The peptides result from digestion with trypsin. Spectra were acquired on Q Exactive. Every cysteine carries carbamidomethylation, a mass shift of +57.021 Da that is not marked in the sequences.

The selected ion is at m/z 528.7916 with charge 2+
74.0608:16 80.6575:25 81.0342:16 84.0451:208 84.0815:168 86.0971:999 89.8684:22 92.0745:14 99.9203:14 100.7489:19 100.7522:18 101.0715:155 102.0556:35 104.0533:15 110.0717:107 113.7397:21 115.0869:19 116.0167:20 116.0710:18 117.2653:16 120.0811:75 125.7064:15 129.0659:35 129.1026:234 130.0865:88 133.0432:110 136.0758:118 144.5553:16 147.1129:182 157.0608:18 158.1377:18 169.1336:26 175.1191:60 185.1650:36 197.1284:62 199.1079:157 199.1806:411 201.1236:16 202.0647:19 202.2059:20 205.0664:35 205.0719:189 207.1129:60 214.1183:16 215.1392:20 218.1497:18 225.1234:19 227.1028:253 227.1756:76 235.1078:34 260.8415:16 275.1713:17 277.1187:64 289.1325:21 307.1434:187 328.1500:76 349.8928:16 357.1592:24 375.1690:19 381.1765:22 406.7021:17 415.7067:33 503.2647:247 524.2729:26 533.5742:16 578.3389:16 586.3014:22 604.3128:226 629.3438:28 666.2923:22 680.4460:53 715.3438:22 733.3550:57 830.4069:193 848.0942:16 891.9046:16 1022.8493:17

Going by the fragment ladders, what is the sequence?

At charge 2+, a precursor m/z of 528.7916 gives a neutral mass of 1055.569 Da.

y ions in order from the C-terminus, measured from water plus a proton (19.018):
y1 147.1129: +128.0951 = K
y2 307.1434: +160.0305 = C(+57.02)
y4 503.2647: +196.1213 = perhaps P + V (order unknown)
y5 604.3128: +101.0481 = T
y6 733.3550: +129.0422 = E
y7 830.4069: +97.0519 = P
Last y -> MH+ (whole peptide): 226.17 = possibly L/I + L/I

Partial sequence: [226.17]PET[196.1213]CK.

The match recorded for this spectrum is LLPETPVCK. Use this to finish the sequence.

Gap 226.17 -> LL (226.168)
Gap 196.1213 -> PV (196.121)
The peptide's calculated mass is 1055.569 Da.

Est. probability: 0.99
What each peak is: 86.0971 (L/I immonium), 199.1806 (a(2)), 227.1028 (int(PE)), 503.2647 (y(4)), 129.1026 (y(1)-18), 604.3128 (y(5)), 84.0451 (E-18 immonium), 830.4069 (y(7)), 307.1434 (y(2)), 147.1129 (y(1)), 84.0815 (K-17 immonium), 199.1079 (int(TP)), 133.0432 (C(cam) immonium), 130.0865 (y(1)-17), 227.1756 (b(2)), 328.1500 (int(PET)), 197.1284 (int(PV)), 733.3550 (y(6)), 102.0556 (E immonium), 415.7067 (y(7)^2), 169.1336 (int(PV-28)), 524.2729 (int(PETPV)), 357.1592 (int(PVC)), 586.3014 (y(5)-18), 715.3438 (y(6)-18), 289.1325 (y(2)-18), 406.7021 (y(7)-18^2), 74.0608 (T immonium)